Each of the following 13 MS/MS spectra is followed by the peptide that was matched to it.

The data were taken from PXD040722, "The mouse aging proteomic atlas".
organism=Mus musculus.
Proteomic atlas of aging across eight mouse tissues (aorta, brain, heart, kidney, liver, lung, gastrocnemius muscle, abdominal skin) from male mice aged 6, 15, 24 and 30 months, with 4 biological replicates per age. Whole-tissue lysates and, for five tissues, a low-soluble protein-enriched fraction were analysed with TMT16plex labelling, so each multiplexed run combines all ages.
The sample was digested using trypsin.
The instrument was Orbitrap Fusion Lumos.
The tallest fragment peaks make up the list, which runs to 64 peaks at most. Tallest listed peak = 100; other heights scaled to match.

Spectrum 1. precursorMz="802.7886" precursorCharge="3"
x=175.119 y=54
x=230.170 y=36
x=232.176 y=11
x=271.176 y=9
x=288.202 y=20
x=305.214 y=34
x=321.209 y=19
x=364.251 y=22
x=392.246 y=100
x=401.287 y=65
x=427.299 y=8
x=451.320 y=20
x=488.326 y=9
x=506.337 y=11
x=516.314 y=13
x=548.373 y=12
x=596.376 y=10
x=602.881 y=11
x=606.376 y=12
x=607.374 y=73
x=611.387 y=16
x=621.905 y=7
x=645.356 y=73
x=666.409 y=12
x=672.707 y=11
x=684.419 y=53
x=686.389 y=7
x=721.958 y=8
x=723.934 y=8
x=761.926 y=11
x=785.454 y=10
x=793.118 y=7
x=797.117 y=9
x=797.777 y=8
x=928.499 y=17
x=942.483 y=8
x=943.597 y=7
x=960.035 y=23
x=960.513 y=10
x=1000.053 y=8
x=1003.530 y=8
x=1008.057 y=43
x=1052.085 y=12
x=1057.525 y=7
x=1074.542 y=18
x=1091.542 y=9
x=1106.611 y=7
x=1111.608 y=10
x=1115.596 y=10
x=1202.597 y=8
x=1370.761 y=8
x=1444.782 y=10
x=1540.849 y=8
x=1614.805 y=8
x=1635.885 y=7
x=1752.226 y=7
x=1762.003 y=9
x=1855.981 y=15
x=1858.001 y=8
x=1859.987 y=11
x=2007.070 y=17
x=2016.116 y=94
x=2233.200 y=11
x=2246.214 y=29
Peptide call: [TMTpro]-SPPSVK[TMTpro]QNSLDEDLIR
Estimated confidence: 99%
Runners-up: none in contention
Source protein: Ubiquitin-like modifier-activating enzyme 1 (Uba1, Q02053)
Organism: Mus musculus
Residues whose order the peaks leave open: P2-K6, S9-D11
Fragment assignments: 392.246 b1+, 645.356 y5+, 401.287 y3+, 175.119 y1+, 1008.057 y15++, 305.214 tag ion, 364.251 a1+, 288.202 y2+, 1074.542 y9+, 516.314 y4+, 602.881 b6++, 1762.003 b11+, 271.176 y2-NH3+, 797.117 parent-NH3+++, 723.934 b8++, 1202.597 y10+, 1003.530 b13++, 942.483 y8-H2O+, 1057.525 y9-NH3+

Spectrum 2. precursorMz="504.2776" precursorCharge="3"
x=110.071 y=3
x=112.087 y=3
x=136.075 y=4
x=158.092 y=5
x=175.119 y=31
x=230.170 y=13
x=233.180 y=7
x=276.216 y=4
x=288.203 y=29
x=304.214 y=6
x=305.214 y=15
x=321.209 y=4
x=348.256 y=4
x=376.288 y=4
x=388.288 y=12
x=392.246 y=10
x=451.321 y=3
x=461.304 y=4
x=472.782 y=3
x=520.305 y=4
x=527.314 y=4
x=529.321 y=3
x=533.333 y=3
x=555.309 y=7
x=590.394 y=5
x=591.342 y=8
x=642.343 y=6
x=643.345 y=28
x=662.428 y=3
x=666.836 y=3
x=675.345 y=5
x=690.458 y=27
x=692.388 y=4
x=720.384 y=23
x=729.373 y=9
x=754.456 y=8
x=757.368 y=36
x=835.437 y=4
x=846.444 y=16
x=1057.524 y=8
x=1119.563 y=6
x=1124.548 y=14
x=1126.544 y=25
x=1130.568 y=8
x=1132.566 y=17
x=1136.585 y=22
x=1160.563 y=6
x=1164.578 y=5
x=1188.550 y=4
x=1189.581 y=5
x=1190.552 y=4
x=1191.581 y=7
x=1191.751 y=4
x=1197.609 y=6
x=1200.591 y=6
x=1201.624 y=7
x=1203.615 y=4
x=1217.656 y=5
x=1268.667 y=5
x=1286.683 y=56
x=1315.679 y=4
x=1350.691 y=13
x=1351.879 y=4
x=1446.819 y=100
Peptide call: [TMTpro]-SYSDM[Oxidation]K[TMTpro]R
Estimated confidence: 99%
Runners-up: none in contention
Residues whose order the peaks leave open: none
Fragment assignments: 757.368 b4+, 175.119 y1+, 690.458 y3-CH4SO+, 305.214 tag ion, 392.246 b1+, 729.373 a4+, 754.456 y3+, 555.309 b2+, 642.343 b3+, 304.214 y2++, 590.394 y2-NH3+, 158.092 y1-NH3+, 527.314 a2+, 136.075 imm. Y, 112.087 imm. R-NH3

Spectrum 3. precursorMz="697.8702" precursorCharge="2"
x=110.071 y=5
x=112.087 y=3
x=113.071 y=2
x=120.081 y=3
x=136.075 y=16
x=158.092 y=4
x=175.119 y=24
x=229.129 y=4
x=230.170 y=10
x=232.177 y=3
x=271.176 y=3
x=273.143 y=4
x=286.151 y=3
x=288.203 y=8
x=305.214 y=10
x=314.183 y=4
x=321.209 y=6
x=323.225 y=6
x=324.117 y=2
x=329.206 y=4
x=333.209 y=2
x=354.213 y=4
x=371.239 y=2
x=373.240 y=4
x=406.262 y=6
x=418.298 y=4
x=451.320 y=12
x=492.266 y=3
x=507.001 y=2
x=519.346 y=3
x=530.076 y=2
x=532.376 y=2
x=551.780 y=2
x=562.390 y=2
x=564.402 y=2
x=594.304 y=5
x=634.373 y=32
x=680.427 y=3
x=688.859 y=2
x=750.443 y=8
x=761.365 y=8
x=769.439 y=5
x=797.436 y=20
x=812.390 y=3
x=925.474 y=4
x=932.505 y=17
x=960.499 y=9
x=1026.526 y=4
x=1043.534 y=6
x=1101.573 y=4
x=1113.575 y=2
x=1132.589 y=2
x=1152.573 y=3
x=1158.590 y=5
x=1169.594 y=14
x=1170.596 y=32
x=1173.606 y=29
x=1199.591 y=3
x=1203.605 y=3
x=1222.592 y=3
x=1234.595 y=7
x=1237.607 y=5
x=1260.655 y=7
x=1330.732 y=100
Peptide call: [TMTpro]-TLDYYM[Oxidation]LR
Estimated confidence: 99%
Runners-up: none in contention
Source protein: Talin-2 (Tln2, Q71LX4)
Organism: Mus musculus
Residues whose order the peaks leave open: none
Fragment assignments: 634.373 b3+, 175.119 y1+, 797.436 b4+, 932.505 a5+, 136.075 imm. Y, 305.214 tag ion, 960.499 b5+, 761.365 y5+, 288.203 y2+, 406.262 b1+, 1043.534 b6-CH4SO+, 769.439 a4+, 925.474 y7-CH4SO+, 158.092 y1-NH3+, 812.390 y6-CH4SO+, 112.087 imm. R-NH3, 519.346 b2+, 271.176 y2-NH3+, 371.239 y3-CH4SO+, 688.859 parent-H2O++

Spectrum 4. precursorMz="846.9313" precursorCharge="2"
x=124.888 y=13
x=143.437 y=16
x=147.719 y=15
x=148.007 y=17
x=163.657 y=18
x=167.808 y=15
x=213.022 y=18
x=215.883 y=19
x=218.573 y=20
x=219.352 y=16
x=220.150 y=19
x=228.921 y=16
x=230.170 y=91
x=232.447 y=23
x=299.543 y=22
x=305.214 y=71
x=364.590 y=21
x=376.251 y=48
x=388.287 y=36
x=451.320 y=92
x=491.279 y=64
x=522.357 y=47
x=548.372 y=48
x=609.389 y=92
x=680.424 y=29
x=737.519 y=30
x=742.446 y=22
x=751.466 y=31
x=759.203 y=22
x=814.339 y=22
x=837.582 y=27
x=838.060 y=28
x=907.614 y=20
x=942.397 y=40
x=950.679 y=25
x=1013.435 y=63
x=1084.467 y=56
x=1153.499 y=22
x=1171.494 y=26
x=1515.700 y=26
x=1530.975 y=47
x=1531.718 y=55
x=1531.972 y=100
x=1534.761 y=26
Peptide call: [+304.2071]-ADSC[+45.9877]SQAASAK[+304.2071]
Estimated confidence: 90%
Runners-up: none in contention
Source protein: Splicing factor, arginine/serine-rich 19 (Scaf1, Q5U4C3)
Organism: Mus musculus
Fragment assignments: 609.389 y3+, 451.320 y1+, 305.214 tag ion, 491.279 b2+, 1013.435 b7+, 1084.467 b8+, 376.251 b1+, 522.357 y2+, 942.397 b6+, 751.466 y5+, 680.424 y4+, 1171.494 b9+, 1153.499 b9-H2O+, 814.339 b5+

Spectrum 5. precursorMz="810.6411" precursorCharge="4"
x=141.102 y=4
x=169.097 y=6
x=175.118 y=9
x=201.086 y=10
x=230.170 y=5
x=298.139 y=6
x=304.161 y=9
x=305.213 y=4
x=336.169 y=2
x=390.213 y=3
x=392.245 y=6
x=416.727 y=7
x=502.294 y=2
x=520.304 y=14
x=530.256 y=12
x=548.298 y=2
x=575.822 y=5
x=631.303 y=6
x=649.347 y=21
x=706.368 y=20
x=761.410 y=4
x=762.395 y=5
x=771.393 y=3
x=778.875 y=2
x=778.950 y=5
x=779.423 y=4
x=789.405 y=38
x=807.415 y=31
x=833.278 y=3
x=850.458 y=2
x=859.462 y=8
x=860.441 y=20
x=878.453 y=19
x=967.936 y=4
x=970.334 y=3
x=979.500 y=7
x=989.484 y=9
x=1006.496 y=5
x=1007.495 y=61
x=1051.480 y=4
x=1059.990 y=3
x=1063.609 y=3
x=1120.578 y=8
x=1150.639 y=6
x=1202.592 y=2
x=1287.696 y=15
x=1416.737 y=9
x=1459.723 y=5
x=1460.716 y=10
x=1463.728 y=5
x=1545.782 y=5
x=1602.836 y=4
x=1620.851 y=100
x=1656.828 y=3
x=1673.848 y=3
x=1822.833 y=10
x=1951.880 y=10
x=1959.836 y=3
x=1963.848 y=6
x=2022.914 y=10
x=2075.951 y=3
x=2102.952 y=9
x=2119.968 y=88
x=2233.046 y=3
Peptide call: [+304.2071]-SQEGTAEIPAEC[+45.9877]QEEHSK[+304.2071]TPEER
Estimated confidence: 90%
Runners-up: none in contention
Source protein: 182 kDa tankyrase-1-binding protein (Tnks1bp1, P58871)
Organism: Mus musculus
Fragment assignments: 2119.968 y15+, 1007.495 b7+, 789.405 b5-H2O+, 807.415 b5+, 649.347 b3+, 860.441 b6-H2O+, 706.368 b4+, 878.453 b6+, 1287.696 y8+, 520.304 b2+, 530.256 y4+, 1822.833 y12+, 1951.880 y13+, 2022.914 y14+, 201.086 AE internal, 175.118 y1+, 2102.952 y15-NH3+, 989.484 b7-H2O+, 304.161 y2+, 1416.737 y9+, 1120.578 b8+, 979.500 a7+, 631.303 y5+, 1150.639 y7+, 298.139 PAE internal, 169.097 PA internal, 392.245 b1+, 1545.782 y10+, 575.822 y7++, 305.213 tag ion, 1051.480 y15-H2O++, 141.102 PA-CO internal, 967.936 y13-NH3++, 779.423 a5+, 2233.046 y16+, 1673.848 y11+, 1063.609 y6+, 502.294 b2-H2O+, 850.458 a6+

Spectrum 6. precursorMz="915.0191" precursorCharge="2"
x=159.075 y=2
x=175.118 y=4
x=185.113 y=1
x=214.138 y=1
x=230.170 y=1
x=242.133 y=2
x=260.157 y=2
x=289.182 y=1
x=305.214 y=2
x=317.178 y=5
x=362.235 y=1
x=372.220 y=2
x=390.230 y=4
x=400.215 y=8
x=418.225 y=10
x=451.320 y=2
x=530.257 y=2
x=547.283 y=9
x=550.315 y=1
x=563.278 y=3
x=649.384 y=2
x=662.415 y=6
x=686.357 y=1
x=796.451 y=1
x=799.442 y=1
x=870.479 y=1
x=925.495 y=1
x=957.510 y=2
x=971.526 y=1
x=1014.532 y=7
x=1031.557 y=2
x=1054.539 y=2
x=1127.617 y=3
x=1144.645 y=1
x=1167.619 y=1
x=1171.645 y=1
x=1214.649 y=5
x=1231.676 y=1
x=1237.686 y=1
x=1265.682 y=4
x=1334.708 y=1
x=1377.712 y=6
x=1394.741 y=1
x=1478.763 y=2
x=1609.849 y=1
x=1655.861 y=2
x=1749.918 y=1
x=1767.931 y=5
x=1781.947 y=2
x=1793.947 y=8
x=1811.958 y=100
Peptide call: [TMTpro]-GSTVFEELPNK[TMTpro]
Estimated confidence: 90%
Runners-up: none in contention
Source protein: Lactotransferrin (Ltf, P08071)
Organism: Mus musculus
Residues whose order the peaks leave open: S2-T3, P9-N10
Fragment assignments: 662.415 y3+, 1054.539 b7+, 451.320 y1+, 649.384 b4+, 305.214 tag ion, 550.315 b3+, 362.235 b1+, 925.495 b6+, 1167.619 b8+, 796.451 b5+

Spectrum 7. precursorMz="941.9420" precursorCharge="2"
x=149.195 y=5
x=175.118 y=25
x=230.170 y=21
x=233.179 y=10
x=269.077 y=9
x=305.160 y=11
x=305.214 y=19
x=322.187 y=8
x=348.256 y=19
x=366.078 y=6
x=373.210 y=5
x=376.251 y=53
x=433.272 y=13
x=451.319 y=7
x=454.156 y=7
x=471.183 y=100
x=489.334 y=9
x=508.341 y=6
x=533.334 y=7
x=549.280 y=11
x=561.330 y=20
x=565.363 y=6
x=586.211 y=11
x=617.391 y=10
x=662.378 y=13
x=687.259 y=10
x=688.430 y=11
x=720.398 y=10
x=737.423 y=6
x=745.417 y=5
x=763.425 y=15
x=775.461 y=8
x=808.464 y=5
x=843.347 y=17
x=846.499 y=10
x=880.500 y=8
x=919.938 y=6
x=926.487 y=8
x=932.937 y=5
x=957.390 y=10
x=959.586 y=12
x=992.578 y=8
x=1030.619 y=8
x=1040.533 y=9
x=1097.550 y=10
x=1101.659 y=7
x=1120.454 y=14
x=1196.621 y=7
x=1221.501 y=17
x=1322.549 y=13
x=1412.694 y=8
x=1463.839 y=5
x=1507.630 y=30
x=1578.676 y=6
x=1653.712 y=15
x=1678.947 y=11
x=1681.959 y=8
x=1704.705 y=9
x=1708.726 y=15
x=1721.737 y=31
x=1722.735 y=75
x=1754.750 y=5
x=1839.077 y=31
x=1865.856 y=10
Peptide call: [+304.2071]-AGQTTYNGVTDC[+45.9877]FR
Estimated confidence: 90%
Runners-up: none in contention
Source protein: Electrogenic aspartate/glutamate antiporter SLC25A13, mitochondrial (Slc25a13, Q9QXX4)
Organism: Mus musculus
Fragment assignments: 471.183 y3+, 376.251 b1+, 1507.630 y13+, 175.118 y1+, 561.330 b3+, 305.214 tag ion, 348.256 a1+, 843.347 y7+, 1221.501 y10+, 763.425 b5+, 1120.454 y9+, 1322.549 y11+, 433.272 b2+, 662.378 b4+, 586.211 y4+, 305.160 y2-NH3+, 687.259 y5+, 957.390 y8+, 1097.550 b8+, 1040.533 b7+, 926.487 b6+, 1412.694 b11+, 322.187 y2+, 454.156 y3-NH3+, 1196.621 b9+, 533.334 a3+, 366.078 TDC[+45.9877] internal, 745.417 b5-H2O+, 932.937 parent-H2O++

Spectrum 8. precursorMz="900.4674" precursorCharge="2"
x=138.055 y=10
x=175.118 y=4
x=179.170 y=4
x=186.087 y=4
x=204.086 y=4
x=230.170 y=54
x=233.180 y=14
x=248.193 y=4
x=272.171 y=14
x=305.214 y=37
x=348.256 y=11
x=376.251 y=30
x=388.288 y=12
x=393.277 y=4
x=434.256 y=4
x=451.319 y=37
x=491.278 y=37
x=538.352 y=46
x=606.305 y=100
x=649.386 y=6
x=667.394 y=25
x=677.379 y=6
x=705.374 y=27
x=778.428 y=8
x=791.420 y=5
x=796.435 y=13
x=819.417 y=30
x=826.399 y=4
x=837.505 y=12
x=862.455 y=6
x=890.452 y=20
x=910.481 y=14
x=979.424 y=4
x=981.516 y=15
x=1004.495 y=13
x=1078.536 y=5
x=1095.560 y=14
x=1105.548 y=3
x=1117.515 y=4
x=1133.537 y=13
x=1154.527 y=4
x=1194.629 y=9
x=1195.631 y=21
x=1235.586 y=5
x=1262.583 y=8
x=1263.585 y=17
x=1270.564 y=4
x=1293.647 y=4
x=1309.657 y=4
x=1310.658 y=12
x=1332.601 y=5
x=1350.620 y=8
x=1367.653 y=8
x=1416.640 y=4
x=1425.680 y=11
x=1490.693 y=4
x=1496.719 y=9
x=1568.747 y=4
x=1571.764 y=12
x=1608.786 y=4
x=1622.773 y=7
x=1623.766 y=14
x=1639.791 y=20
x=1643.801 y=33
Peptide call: [TMTpro]-ADDVNANEESK[TMTpro]
Estimated confidence: 99%
Runners-up: none in contention
Source protein: Lymphatic vessel endothelial hyaluronic acid receptor 1 (Lyve1, Q8BHC0)
Organism: Mus musculus
Residues whose order the peaks leave open: none
Fragment assignments: 606.305 b3+, 538.352 y2+, 305.214 tag ion, 491.278 b2+, 451.319 y1+, 819.417 b5+, 376.251 b1+, 705.374 b4+, 667.394 y3+, 890.452 b6+, 981.516 y6+, 1095.560 y7+, 910.481 y5+, 796.435 y4+, 1133.537 b8+, 1004.495 b7+, 348.256 a1+, 1194.629 y8+, 1262.583 b9+, 778.428 y4-H2O+, 862.455 a6+, 677.379 a4+, 649.386 y3-H2O+, 791.420 a5+, 1078.536 y7-NH3+, 1309.657 y9+, 186.087 NA internal, 1105.548 a8+

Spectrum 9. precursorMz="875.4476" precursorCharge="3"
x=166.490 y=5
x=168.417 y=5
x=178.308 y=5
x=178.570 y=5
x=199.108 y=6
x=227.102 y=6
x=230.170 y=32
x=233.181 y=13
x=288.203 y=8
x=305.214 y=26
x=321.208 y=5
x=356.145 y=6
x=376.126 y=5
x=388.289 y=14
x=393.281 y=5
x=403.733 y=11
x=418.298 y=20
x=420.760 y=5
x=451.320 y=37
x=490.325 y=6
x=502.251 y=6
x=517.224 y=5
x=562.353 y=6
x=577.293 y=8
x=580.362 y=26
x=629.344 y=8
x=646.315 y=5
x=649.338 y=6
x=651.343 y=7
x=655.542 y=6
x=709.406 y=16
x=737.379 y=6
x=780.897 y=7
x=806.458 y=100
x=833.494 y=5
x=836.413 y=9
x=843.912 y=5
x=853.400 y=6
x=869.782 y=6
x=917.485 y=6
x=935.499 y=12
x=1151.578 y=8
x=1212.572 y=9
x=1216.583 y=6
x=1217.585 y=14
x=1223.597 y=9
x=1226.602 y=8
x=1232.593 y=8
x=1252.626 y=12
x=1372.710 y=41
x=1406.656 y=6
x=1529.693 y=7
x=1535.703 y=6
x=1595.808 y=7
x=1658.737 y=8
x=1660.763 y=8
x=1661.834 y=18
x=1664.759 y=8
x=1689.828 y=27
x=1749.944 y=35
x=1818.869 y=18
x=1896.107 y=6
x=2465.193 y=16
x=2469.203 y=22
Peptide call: [+304.2071]-LK[+304.2071]EC[+45.9877]EDTSEEPEEK[+304.2071]
Estimated confidence: 90%
Runners-up: none in contention
Source protein: Large neutral amino acids transporter small subunit 4 (Slc43a2, Q8CGA3)
Organism: Mus musculus
Fragment assignments: 806.458 y4+, 1372.710 b6+, 451.320 y1+, 1689.828 b9+, 305.214 tag ion, 580.362 y2+, 418.298 b1+, 1661.834 a9+, 1818.869 b10+, 709.406 y3+, 1252.626 y8+, 935.499 y5+, 403.733 y4++, 836.413 b9-H2O++, 629.344 b5++, 1151.578 y7+, 780.897 b8++, 917.485 y5-H2O+, 562.353 y2-H2O+, 356.145 EEP internal, 227.102 EP internal, 737.379 b7++, 490.325 b3++, 199.108 EP-CO internal

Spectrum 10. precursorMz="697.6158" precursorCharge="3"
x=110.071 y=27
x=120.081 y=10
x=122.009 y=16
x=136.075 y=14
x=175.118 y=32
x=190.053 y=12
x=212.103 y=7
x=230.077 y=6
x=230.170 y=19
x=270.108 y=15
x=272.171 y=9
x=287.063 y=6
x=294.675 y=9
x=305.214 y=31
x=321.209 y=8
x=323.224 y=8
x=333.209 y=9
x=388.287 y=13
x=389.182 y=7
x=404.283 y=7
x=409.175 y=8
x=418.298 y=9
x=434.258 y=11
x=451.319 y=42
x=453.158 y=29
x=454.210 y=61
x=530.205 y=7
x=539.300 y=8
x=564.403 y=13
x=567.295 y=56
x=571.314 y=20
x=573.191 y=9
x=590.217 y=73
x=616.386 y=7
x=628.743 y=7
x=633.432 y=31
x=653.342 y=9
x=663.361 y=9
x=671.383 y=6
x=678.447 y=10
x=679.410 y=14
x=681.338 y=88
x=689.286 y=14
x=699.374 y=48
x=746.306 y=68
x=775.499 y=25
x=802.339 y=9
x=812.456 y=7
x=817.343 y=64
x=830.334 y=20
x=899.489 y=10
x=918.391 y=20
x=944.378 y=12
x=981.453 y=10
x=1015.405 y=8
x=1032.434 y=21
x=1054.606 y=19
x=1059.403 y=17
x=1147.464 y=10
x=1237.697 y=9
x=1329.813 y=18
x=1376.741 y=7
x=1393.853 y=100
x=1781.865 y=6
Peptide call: [+304.2071]-C[+45.9877]LNC[+45.9877]NDNTAGVHC[+45.9877]ER
Estimated confidence: 90%
Runners-up: none in contention
Source protein: Laminin subunit gamma-2 (Lamc2, Q61092)
Organism: Mus musculus
Fragment assignments: 681.338 b3+, 590.217 y4+, 746.306 y6+, 817.343 y7+, 454.210 b1+, 567.295 b2+, 175.118 y1+, 305.214 tag ion, 453.158 y3+, 110.071 imm. H, 1032.434 y9+, 830.334 b4+, 918.391 y8+, 1059.403 b6+, 689.286 y5+, 944.378 b5+, 1147.464 y10+, 802.339 a4+, 653.342 a3+, 573.191 y4-NH3+, 539.300 a2+, 409.175 y7++, 1015.405 y9-NH3+, 230.077 ND internal, 287.063 HC[+45.9877] internal

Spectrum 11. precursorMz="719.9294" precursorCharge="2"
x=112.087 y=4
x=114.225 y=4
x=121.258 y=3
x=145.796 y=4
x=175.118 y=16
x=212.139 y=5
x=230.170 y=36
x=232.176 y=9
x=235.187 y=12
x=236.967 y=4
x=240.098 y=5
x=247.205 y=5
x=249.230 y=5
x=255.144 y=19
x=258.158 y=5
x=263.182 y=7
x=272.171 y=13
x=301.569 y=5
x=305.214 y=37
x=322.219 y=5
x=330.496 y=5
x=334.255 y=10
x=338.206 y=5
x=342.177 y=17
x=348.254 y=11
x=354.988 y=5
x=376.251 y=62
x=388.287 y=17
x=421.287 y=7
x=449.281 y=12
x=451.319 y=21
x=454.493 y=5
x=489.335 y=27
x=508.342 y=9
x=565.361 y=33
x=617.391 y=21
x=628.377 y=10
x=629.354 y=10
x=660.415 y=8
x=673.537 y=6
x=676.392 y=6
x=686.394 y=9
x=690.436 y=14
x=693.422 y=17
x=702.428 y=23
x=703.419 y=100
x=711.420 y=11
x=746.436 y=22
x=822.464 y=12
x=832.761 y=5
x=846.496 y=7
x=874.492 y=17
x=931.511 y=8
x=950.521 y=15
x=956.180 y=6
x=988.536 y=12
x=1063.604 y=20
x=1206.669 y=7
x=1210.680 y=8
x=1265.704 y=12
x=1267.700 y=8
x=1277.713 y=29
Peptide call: [TMTpro]-ALQEQGGK[TMTpro]
Estimated confidence: 99%
Runners-up: none in contention
Source protein: Protein Hook homolog 2 (Hook2, Q7TMK6)
Organism: Mus musculus
Residues whose order the peaks leave open: none
Fragment assignments: 376.251 b1+, 305.214 tag ion, 565.361 y3+, 489.335 b2+, 746.436 b4+, 451.319 y1+, 617.391 b3+, 1063.604 y7+, 693.422 y4+, 874.492 b5+, 950.521 y6+, 822.464 y5+, 988.536 b7+, 711.420 parent-NH3++, 348.254 a1+, 508.342 y2+, 931.511 b6+, 846.496 a5+, 676.392 y4-NH3+

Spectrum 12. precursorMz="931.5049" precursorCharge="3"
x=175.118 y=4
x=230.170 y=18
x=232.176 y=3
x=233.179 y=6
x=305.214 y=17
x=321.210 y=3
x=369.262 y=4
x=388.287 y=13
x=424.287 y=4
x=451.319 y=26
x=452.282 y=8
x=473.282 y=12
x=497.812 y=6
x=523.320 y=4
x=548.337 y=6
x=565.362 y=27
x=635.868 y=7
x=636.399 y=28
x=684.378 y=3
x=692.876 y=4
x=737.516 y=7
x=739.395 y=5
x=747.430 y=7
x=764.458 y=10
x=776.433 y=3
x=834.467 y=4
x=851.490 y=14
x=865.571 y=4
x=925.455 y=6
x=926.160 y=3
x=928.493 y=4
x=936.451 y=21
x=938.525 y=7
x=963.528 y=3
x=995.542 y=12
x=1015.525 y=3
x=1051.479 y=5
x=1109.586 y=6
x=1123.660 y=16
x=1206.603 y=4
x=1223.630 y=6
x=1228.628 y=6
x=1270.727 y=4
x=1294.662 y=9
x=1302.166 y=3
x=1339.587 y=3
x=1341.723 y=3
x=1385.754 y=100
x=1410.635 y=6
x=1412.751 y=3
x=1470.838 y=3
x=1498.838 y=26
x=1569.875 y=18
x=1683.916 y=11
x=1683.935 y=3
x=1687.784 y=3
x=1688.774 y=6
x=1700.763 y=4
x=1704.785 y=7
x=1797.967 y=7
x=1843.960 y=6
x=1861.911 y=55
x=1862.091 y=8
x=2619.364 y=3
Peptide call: [TMTpro]-K[TMTpro]QEEFDIANNGSSQANK[TMTpro]
Estimated confidence: 99%
Runners-up: none in contention
Residues whose order the peaks leave open: none
Fragment assignments: 1385.754 b6+, 636.399 y3+, 565.362 y2+, 451.319 y1+, 1498.838 b7+, 1569.875 b8+, 305.214 tag ion, 1123.660 b4+, 851.490 y5+, 995.542 y7+, 1683.916 b9+, 764.458 y4+, 1294.662 y10+, 635.868 b5++, 1797.967 b10+, 747.430 y4-NH3+, 938.525 y6+, 737.516 b1+, 1109.586 y8+, 497.812 b3++, 1223.630 y9+, 548.337 y2-NH3+, 369.262 b1++, 424.287 b2-H2O++, 834.467 y5-NH3+, 1270.727 b5+, 865.571 b2+, 1206.603 y9-NH3+, 1470.838 a7+, 684.378 b6-H2O++, 776.433 b8-H2O++

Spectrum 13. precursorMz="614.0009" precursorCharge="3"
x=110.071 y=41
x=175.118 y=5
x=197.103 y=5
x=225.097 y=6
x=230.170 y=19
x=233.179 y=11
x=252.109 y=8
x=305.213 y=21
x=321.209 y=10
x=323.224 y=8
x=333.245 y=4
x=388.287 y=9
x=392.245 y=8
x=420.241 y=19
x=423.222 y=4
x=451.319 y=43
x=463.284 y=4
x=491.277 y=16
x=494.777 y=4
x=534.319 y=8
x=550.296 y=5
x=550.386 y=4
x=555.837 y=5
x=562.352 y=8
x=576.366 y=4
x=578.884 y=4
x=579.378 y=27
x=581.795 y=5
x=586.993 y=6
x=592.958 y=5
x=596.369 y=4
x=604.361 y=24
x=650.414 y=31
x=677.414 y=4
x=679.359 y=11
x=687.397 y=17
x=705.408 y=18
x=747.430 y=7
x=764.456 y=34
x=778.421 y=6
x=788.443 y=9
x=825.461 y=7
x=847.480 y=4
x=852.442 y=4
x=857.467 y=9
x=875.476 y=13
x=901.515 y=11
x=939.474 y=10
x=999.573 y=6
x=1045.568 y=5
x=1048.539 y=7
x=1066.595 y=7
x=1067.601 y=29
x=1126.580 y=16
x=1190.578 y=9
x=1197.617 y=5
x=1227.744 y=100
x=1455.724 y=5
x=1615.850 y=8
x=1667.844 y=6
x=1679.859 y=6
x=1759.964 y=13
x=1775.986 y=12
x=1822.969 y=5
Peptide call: [TMTpro]-DALTM[Oxidation]SHNAQK[TMTpro]
Estimated confidence: 99%
Runners-up: none in contention
Source protein: Transmembrane protein 177 (Tmem177, Q8BPE4)
Organism: Mus musculus
Residues whose order the peaks leave open: none
Fragment assignments: 451.319 y1+, 110.071 imm. H, 764.456 y4+, 650.414 y3+, 579.378 y2+, 604.361 b3+, 305.213 tag ion, 420.241 b1+, 705.408 b4+, 687.397 b4-H2O+, 491.277 b2+, 1126.580 b8-CH4SO+, 875.476 b6-CH4SO+, 901.515 y5+, 939.474 b6+, 788.443 b5-CH4SO+, 1190.578 b8+, 392.245 a1+, 252.109 HN internal, 562.352 y2-NH3+, 747.430 y4-NH3+, 225.097 SH internal, 1197.617 b9-CH4SO+, 197.103 SH-CO internal, 576.366 a3+, 494.777 y6++, 463.284 a2+, 852.442 b5+, 677.414 a4+